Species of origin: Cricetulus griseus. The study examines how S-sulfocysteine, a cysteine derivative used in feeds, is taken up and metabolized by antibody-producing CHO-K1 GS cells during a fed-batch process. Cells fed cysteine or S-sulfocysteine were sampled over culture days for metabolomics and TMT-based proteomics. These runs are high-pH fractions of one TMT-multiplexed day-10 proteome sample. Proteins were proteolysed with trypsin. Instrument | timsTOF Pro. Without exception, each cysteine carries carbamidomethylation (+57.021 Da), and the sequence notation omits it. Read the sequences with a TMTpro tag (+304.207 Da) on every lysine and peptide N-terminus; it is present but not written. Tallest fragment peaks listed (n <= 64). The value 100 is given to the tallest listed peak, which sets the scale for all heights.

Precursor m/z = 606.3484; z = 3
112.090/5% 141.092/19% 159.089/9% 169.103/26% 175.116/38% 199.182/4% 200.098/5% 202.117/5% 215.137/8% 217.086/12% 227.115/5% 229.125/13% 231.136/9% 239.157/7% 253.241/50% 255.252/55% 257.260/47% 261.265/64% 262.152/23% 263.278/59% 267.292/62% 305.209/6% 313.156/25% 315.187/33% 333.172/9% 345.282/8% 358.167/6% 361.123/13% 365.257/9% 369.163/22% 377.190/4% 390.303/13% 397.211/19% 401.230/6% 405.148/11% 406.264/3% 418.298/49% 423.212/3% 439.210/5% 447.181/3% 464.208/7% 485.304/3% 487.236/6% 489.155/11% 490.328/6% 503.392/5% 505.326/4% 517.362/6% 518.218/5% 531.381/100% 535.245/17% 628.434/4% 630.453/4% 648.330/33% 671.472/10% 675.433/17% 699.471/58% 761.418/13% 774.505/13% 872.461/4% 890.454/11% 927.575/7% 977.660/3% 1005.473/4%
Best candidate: LLPALDELLASDSR
Probability: 99%
PTMs: only the fixed ones
Intensity explained: 35%
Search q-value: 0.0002
Species: Cricetulus griseus
Measured neutral mass: 1816.023 Da
Peak assignments:
112.090/5% [unassigned] 141.092/19% [unassigned] 159.089/9% [unassigned] 169.103/26% [unassigned] 175.116/38% [y1] 199.182/4% [unassigned] 200.098/5% [unassigned] 202.117/5% [unassigned] 215.137/8% [unassigned] 217.086/12% [unassigned] 227.115/5% [unassigned] 229.125/13% [unassigned] 231.136/9% [unassigned] 239.157/7% [unassigned] 253.241/50% [unassigned] 255.252/55% [unassigned] 257.260/47% [unassigned] 261.265/64% [unassigned] 262.152/23% [y2] 263.278/59% [unassigned] 267.292/62% [unassigned] 305.209/6% [unassigned] 313.156/25% [unassigned] 315.187/33% [unassigned] 333.172/9% [unassigned] 345.282/8% [unassigned] 358.167/6% [unassigned] 361.123/13% [unassigned] 365.257/9% [unassigned] 369.163/22% [unassigned] 377.190/4% [unassigned] 390.303/13% [a1] 397.211/19% [unassigned] 401.230/6% [unassigned] 405.148/11% [unassigned] 406.264/3% [unassigned] 418.298/49% [b1] 423.212/3% [unassigned] 439.210/5% [unassigned] 447.181/3% [y4-NH3] 464.208/7% [y4] 485.304/3% [unassigned] 487.236/6% [unassigned] 489.155/11% [unassigned] 490.328/6% [unassigned] 503.392/5% [unassigned] 505.326/4% [unassigned] 517.362/6% [unassigned] 518.218/5% [y5-NH3] 531.381/100% [b2] 535.245/17% [y5] 628.434/4% [b3] 630.453/4% [unassigned] 648.330/33% [y6] 671.472/10% [a4] 675.433/17% [unassigned] 699.471/58% [b4] 761.418/13% [y7] 774.505/13% [unassigned] 872.461/4% [unassigned] 890.454/11% [y8] 927.575/7% [b6] 977.660/3% [unassigned] 1005.473/4% [y9]